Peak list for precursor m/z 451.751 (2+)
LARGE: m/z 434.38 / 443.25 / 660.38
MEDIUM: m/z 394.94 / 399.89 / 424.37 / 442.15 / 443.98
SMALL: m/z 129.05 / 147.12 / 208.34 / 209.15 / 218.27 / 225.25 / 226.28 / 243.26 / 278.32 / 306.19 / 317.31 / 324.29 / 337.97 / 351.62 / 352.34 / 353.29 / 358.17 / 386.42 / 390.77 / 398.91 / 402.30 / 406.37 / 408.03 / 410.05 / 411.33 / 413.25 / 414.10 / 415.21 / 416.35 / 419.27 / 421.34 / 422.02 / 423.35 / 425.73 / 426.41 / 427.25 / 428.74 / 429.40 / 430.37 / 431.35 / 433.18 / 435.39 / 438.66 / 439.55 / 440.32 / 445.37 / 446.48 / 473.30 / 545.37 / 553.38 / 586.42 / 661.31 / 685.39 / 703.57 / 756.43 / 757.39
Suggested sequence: NKDDIVAK
Match confidence: very high, 99%
Chemical formula: C38H67N11O14
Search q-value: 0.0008
Residues the ladder does not order: none
Fragment assignments: 147.12 is y1 +K; 218.27 is y2 +A; 317.31 is y3 +V; 430.37 is y4 +I; 545.37 is y5 +D; 660.38 is y6 +D; 394.94 is y7²⁺ +K; 243.26 is b2 +NK; 358.17 is b3 +D; 473.30 is b4 +D; 685.39 is b6 +IV; 756.43 is b7 +A; 225.25 is b2-H2O; 226.28 is b2-NH3; 431.35 is y4 iso1; 661.31 is y6 iso1; 757.39 is b7 iso1

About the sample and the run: Species in the dataset: Bathymodiolus thermophilus and Bathymodiolus azoricus. Sample details: material: gill tissue. Enzymatic digestion was performed using trypsin. Low-resolution MS/MS; allow 0.5 m/z on fragment masses.